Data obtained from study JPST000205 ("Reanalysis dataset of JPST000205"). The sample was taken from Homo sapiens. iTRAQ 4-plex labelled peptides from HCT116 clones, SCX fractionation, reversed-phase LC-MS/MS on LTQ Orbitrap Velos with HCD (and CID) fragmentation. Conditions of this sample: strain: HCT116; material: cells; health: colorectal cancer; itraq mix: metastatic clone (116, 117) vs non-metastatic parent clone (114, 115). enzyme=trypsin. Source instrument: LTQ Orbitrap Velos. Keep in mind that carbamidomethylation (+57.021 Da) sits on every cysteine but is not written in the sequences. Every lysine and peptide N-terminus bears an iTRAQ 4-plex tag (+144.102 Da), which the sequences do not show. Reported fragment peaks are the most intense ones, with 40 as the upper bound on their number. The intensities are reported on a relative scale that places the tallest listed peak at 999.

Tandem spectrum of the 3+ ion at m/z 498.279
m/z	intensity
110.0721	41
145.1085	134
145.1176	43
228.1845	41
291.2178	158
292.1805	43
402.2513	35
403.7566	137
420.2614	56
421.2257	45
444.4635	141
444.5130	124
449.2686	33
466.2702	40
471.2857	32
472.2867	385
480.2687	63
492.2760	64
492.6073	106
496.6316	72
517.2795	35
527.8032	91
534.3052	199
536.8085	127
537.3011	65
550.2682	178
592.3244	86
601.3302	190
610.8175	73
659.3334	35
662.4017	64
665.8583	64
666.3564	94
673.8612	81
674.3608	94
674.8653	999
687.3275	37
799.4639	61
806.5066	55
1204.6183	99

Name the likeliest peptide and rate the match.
{"FEEHKNEK": "near certain"}

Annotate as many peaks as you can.
y_5²⁺ 472.2867; y_3 534.3052; y_7²⁺ 601.3302; b_3 550.2682; y_1 291.2178; y_4²⁺ 403.7566; intact tag 145.1085; y_6²⁺ 536.8085; precursor-NH3³⁺ 492.6073; y_6-H2O²⁺ 527.8032; y_7-H2O²⁺ 592.3244; y_6²⁺ isotope 537.3011; precursor-H2O³⁺ 492.2760; b_5²⁺ 480.2687; y_2 420.2614; y_4 806.5066; b_2 421.2257; b_1 292.1805; imm(H) 110.0721; b_4 687.3275; y_3-NH3 517.2795; y_2-H2O 402.2513; a_4 659.3334

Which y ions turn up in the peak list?
y1, y2, y3, y4, y5, y6 and y7.

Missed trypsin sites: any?
Count: 1. Location: after K5.

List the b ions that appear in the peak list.
b1, b2, b3, b4 and b5.